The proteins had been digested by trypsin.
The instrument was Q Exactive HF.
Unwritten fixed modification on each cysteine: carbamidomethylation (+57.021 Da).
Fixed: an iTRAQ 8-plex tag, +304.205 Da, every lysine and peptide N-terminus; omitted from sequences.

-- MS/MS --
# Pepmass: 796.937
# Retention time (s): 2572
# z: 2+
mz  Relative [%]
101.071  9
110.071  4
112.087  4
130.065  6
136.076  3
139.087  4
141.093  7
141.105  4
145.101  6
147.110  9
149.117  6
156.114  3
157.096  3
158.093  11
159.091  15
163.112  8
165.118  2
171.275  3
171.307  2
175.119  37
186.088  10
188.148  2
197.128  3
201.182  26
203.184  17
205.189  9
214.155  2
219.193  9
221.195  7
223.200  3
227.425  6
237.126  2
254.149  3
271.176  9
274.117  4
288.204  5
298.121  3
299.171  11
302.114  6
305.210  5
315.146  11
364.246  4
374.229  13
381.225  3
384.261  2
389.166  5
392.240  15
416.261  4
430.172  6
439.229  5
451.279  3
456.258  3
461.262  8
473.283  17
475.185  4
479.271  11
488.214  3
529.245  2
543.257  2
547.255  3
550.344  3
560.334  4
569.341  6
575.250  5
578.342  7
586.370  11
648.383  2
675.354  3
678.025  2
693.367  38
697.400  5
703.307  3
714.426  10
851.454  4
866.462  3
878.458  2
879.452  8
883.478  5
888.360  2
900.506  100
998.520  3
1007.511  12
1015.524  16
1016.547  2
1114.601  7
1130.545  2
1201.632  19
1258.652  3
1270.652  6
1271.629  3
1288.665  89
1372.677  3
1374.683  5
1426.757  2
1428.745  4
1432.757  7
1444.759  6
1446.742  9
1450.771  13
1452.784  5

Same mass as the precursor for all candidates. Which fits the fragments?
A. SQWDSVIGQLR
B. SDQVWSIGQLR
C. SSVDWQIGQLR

Option C: SSVDWQIGQLR.

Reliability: high, 99%
Peak identities: {"immonium Q": 101.071, "immonium R-NH3": 112.087, "y1-NH3": 158.093, "immonium W": 159.091, "y1": 175.119, "GQ internal": 186.088, "y2-NH3": 271.176, "DW-CO internal": 274.117, "y2": 288.204, "QIG internal": 299.171, "DW internal": 302.114, "WQ internal": 315.146, "a1": 364.246, "y3": 416.261, "DWQ internal": 430.172, "a2": 451.279, "y4-NH3": 456.258, "b2-H2O": 461.262, "y4": 473.283, "SVDW internal": 488.214, "DWQI internal": 543.257, "b3-H2O": 560.334, "y5-NH3": 569.341, "b3": 578.342, "y5": 586.370, "b4": 693.367, "y6-NH3": 697.400, "y6": 714.426, "a5": 851.454, "b5": 879.452, "y7-NH3": 883.478, "y7": 900.506, "b6": 1007.511, "y8": 1015.524, "y9": 1114.601, "y10": 1201.632}